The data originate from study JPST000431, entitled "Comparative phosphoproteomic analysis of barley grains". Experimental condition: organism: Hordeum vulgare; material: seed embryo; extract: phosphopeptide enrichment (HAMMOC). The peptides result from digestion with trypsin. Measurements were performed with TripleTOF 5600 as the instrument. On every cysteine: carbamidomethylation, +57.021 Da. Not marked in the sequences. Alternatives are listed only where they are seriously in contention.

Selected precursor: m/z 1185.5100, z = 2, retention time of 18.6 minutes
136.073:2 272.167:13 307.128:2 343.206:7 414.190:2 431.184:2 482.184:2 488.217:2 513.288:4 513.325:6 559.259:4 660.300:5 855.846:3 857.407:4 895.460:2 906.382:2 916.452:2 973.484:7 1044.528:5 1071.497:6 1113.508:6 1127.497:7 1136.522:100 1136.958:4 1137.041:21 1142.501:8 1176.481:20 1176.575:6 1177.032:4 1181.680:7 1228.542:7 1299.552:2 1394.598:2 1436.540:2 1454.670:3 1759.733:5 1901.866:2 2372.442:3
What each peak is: [(1136.522, "prec-H3PO4^2"), (272.167, "y2"), (1142.501, "y12"), (343.206, "y3"), (973.484, "y11-H3PO4"), (1228.542, "b13"), (1113.508, "b12"), (513.325, "y5"), (1044.528, "y12-H3PO4"), (660.300, "b7"), (1759.733, "b20-H3PO4"), (857.407, "y19-H3PO4^2"), (559.259, "b6"), (1454.670, "y16-H3PO4"), (136.073, "imm. Y"), (488.217, "b5"), (906.382, "y19^2"), (1299.552, "b14"), (1394.598, "y14"), (916.452, "y10-H3PO4")]
Peptide call: [-17.0265]-QVGYGATGTGTHDAGGYGGS[+79.9663]GIAPR, probability 99%
Modified residues: cyclisation to pyroglutamate on the N-terminus and phosphorylation on S20 | Monoisotopic mass: 2369.0074 Da | Share of listed intensity explained: 66% | Backbone bonds with an ion: 10 of 24